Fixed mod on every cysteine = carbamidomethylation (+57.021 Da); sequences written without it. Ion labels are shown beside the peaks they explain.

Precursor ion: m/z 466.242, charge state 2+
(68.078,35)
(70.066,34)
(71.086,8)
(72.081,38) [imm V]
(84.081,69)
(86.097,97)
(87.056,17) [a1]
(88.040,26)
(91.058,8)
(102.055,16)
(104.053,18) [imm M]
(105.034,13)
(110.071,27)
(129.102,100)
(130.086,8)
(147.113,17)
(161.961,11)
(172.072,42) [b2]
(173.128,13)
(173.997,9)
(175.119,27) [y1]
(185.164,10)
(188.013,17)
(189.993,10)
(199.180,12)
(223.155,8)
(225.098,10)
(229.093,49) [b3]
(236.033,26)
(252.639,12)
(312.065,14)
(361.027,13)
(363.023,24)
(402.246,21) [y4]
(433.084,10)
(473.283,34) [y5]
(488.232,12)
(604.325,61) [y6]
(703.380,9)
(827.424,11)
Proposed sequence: NGGVMAVGAR [0.99]
Modifications: none
Molecular formula: C37H66N14O12S
Bond coverage: 6 of 9
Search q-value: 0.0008
Source protein: Translational activator of cytochrome c oxidase 1 (TACO1, Q9BSH4)
Protein positions: 171-180
Protein's organism: Homo sapiens
Measured neutral mass: 930.469 Da

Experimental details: The study's record names Homo sapiens and Mus musculus. Digestion was done with trypsin. Instrument = Q Exactive.